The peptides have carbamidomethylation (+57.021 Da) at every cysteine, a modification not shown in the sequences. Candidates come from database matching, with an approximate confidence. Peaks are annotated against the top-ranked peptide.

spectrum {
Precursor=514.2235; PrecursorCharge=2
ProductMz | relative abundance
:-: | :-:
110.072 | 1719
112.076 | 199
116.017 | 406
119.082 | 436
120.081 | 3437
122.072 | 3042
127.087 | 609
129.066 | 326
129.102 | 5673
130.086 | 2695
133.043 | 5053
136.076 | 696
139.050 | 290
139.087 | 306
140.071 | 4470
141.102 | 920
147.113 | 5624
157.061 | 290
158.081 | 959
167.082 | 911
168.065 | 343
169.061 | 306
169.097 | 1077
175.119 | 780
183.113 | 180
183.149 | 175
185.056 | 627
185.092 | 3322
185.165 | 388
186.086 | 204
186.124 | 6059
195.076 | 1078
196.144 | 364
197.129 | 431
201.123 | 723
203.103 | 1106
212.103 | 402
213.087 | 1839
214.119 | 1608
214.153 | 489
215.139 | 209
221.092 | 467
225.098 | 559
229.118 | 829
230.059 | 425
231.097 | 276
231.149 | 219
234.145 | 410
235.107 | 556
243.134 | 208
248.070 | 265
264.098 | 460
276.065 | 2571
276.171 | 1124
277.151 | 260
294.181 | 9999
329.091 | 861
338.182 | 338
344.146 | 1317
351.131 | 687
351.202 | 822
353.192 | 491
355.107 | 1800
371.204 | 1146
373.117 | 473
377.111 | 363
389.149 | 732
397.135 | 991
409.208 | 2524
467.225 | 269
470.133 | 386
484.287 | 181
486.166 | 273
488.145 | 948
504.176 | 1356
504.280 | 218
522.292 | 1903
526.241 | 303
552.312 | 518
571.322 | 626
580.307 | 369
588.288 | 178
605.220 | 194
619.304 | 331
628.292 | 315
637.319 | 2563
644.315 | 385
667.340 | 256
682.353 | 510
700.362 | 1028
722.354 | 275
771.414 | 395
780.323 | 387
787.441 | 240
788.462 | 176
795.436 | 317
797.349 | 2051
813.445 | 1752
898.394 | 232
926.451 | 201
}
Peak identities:
y1: 147.113
y2: 294.181
y3: 409.208
y4: 522.292
y5: 637.319
y6: 797.349
y7: 898.394
b2: 231.097
y1-H2O: 129.102
y1-NH3: 130.086
y2-H2O: 276.171
y4-H2O: 504.280
y5-H2O: 619.304
y6-NH3: 780.323
b2-H2O: 213.087
b3-H2O: 373.117
b4-H2O: 488.145
a2: 203.103
int(DLD): 344.146
int(TCD): 377.111
int(CDL): 389.149
int(CDLD): 504.176
immonium F: 120.081
immonium C(cam): 133.043
Best hit: ETCDLDFK (prob. 99%)
Mods: only the fixed ones; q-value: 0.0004

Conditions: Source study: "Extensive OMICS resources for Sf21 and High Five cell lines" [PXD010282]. Organisms in this study: Spodoptera frugiperda and Trichoplusia ni. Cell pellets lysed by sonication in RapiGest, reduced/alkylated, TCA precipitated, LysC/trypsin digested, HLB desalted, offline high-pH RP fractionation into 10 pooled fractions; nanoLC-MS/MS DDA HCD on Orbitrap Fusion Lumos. Sample conditions: strain: Sf21; material: cells; extract: tryptic peptides, high pH reversed-phase prefractionated; method: MaxQuant Andromeda peak list, HCD FTMS. Proteolysis was carried out with trypsin. Note that fragments of known charge are reported as if singly charged.